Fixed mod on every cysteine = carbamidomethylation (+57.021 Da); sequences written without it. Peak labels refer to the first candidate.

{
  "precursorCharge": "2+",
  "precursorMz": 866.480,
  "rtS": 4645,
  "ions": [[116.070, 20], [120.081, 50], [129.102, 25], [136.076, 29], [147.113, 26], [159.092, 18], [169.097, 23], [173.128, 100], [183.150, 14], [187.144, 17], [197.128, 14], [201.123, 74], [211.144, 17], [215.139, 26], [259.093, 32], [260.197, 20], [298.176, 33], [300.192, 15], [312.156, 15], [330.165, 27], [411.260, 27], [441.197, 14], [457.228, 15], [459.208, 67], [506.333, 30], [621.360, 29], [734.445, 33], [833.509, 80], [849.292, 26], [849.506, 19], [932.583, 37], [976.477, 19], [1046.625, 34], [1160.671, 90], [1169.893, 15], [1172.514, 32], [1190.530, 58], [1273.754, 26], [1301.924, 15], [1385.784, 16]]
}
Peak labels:
m/z 173.128: a2
m/z 1160.671: y10
m/z 833.509: y7
m/z 201.123: b2
m/z 459.208: b4
m/z 120.081: immonium F
m/z 932.583: y8
m/z 1046.625: y9
m/z 734.445: y6
m/z 259.093: EE internal
m/z 506.333: y4
m/z 621.360: y5
m/z 330.165: b3
m/z 1273.754: y11
m/z 147.113: y1
m/z 129.102: y1-H2O
m/z 260.197: y2
m/z 312.156: b3-H2O
m/z 441.197: b4-H2O
Top hit: SIEEINNVVLDFVLK
P(correct): 99%
PTMs: none; Molecular formula: C79H130N18O25; Calculated monoisotopic mass: 1730.9455 Da; Explained intensity: 63%; Neutral mass: 1730.945 Da; Order taken from the database: S1-I2, F12-V13

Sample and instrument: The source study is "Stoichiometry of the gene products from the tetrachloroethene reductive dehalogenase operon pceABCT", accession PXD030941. Proteolysis was carried out with trypsin. Which instrument? Orbitrap Exploris 480.